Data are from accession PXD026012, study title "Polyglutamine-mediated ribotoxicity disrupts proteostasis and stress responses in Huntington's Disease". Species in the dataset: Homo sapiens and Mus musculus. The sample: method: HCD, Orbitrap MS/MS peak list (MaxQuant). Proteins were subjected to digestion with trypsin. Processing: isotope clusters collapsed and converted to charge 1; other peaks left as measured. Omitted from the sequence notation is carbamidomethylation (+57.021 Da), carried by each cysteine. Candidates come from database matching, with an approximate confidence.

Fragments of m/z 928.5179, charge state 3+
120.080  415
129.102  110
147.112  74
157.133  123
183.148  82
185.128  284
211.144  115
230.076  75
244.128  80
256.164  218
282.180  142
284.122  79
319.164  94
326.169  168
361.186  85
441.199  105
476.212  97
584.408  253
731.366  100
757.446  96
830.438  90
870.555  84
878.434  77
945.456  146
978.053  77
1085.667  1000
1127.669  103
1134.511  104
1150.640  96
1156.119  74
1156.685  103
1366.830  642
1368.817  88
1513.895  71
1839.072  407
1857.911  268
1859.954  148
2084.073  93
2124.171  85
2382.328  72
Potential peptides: {"IAAFADAAVDPIDFPLAPAYAVPKVLK": "very likely"}
Molecular formula: C134H207N29O35 | Monoisotopic mass: 2782.5309 Da | Error: +0.3 ppm | Matched intensity: 73% | Cleavages seen: 12 of 26 | From protein: Acetyl-CoA acetyltransferase, mitochondrial (Acat1, Q8QZT1) | Location: 309-335 | Residues the ladder does not order: I1-A2, F4-A7, P11-D13, P15-L16, P18-V22, P23-L26
Assigned peaks: 120.080 -> imm(F) | 129.102 -> y1-H2O | 147.112 -> y1 | 157.133 -> a2 | 183.148 -> int(PI-CO) | 185.128 -> b2 | 211.144 -> int(PI) | 256.164 -> b3 | 282.180 -> int(PLA) | 326.169 -> int(DPI) | 361.186 -> int(AAFA) | 584.408 -> y5 | 731.366 -> b8 | 757.446 -> y14(2+) | 830.438 -> b9 | 945.456 -> b10 | 1085.667 -> y10 | 1156.685 -> y11 | 1366.830 -> y13 | 1513.895 -> y14 | 1839.072 -> y17 | 2124.171 -> y20